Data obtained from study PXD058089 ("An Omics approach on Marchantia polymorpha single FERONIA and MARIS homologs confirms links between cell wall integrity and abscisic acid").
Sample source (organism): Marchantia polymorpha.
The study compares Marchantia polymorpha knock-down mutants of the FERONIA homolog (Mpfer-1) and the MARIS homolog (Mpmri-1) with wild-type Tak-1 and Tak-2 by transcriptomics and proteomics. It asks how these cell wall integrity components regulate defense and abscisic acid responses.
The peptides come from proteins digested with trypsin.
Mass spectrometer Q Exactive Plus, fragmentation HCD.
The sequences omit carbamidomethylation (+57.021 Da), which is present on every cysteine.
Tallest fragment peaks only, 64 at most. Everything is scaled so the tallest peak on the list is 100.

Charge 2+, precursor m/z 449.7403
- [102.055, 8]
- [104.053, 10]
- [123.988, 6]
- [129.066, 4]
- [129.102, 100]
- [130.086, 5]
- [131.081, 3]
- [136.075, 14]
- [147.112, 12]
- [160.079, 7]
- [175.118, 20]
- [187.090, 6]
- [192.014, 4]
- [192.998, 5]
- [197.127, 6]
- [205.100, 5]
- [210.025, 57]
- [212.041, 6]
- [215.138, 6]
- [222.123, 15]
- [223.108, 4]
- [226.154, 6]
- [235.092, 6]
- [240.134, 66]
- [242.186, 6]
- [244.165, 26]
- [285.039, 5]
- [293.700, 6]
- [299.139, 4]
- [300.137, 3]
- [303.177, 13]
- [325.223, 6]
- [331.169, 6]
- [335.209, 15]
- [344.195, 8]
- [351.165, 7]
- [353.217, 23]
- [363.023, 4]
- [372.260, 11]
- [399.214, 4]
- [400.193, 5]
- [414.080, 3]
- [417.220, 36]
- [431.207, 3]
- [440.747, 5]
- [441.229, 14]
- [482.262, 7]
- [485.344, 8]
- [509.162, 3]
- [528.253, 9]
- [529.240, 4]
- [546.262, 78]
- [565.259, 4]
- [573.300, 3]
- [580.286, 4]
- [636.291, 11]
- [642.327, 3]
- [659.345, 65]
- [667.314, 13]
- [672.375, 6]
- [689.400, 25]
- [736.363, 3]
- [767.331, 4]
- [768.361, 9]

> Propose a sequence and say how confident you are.
[Gln->pyro-Glu]-QKIENQR, confident, 99%

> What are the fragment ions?
175.118  y1
303.177  y2
417.220  y3
546.262  y4
659.345  y5
240.134  b2
353.217  b3
482.262  b4
400.193  y3-NH3
528.253  y4-H2O
529.240  y4-NH3
222.123  b2-H2O
223.108  b2-NH3
335.209  b3-H2O
325.223  a3
441.229  precursor-NH3(2+)
242.186  KI internal
102.055  imm. E